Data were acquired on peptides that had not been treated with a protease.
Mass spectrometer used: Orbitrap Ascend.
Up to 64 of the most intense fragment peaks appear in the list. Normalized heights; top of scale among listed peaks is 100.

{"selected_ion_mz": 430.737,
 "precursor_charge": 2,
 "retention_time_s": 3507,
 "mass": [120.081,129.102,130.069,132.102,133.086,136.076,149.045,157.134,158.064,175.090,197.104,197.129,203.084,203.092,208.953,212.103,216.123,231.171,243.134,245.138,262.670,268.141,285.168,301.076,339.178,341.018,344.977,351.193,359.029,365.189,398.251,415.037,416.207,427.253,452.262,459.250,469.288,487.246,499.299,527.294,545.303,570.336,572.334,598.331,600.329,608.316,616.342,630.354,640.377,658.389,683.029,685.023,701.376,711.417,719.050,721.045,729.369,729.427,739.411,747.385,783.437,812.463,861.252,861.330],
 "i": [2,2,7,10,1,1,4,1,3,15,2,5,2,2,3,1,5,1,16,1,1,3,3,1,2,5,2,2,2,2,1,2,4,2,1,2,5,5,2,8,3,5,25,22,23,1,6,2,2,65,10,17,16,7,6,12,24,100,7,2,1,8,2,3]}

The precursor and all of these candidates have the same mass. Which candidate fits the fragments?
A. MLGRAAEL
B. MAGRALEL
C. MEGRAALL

Option B: MAGRALEL.

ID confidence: confident, 99%
Assignments:
y(1): 132.102
a(2): 175.090
b(2): 203.084
y(2)-H2O: 243.134
int AGR: 285.168
b(7)++: 365.189
int GRAL: 398.251
b(4): 416.207
y(4)-H2O: 427.253
a(5): 459.250
b(5): 487.246
a(6): 572.334
b(6): 600.329
y(6)-H2O: 640.377
y(6): 658.389
a(7): 701.376
y(7)-H2O: 711.417
b(7): 729.369
y(7): 729.427